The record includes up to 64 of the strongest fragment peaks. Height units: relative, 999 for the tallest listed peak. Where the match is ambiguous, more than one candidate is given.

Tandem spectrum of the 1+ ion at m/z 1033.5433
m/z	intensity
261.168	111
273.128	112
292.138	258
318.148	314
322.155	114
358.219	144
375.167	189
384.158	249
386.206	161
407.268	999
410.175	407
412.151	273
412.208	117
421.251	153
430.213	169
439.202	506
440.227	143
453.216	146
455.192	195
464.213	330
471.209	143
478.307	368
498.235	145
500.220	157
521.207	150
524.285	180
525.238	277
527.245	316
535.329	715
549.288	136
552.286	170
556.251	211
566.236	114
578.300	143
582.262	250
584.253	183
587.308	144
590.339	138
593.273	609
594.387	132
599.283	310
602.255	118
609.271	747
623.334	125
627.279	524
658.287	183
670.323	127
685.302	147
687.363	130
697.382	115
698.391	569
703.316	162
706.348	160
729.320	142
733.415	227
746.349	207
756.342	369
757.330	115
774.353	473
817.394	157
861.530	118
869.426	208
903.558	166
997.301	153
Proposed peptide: ATYYGAFIK (prob. 99%)
Modified residues: none
Molecular formula: C51H72N10O13
Monoisotopic mass: 1032.5280 Da
Mass error: +7.7 ppm
Cleavages seen: 5 of 8
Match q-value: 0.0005
Fragment ions:
- 384.158: YYG internal
- 407.268: y3
- 439.202: YGAF internal
- 455.192: YYGA internal
- 478.307: y4
- 535.329: y5
- 556.251: b5
- 599.283: a6
- 609.271: b6-H2O
- 627.279: b6
- 698.391: y6
- 746.349: a7
- 756.342: b7-H2O
- 774.353: b7
- 869.426: b8-H2O

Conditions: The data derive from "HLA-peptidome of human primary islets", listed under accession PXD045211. Source species: Homo sapiens. Proteolytic digestion was not part of the sample preparation. Data acquired on timsTOF SCP.